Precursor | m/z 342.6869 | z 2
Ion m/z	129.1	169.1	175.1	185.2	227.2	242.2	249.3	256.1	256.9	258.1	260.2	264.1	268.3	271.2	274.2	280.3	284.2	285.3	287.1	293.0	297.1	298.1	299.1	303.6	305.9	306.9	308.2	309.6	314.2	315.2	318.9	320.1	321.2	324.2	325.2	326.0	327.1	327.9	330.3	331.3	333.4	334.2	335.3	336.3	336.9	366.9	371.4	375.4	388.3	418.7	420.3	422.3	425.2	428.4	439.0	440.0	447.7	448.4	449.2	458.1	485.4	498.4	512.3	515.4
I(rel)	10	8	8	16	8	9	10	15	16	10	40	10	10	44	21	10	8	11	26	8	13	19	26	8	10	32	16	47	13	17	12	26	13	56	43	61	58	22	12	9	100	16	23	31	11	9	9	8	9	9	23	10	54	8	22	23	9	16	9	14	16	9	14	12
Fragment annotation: 185.2 -> y1 +R[+10.0083]; 242.2 -> y2 +G; 299.1 -> y3 +G; 512.3 -> y5 +NV; 287.1 -> b3 +ATN; 425.2 -> b5-H2O; 333.4 -> precursor-H2O^2
Interpretation: ATNVGGR[+10.0083]
Conf.: secure
Modified residues: a heavy SILAC label on R7
Chemical formula: C20[13C]6H47N7[15N]4O10
Theoretical neutral mass: 683.3590 Da
Backbone bonds with an ion: 5 of 6
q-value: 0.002
Protein match: Organic hydroperoxide resistance protein-like (SAV0828, Q99VH8)
Protein's organism: Staphylococcus aureus
Precursor neutral mass: 683.359 Da

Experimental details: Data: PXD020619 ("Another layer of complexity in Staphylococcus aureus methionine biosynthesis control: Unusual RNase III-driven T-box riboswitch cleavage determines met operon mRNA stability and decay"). Sampled organism(s): Staphylococcus aureus subsp. aureus str. Newman. Enzyme used for proteolysis: trypsin. The data were collected using CID fragmentation. Fragment masses are of low resolution, good to about 0.5 m/z.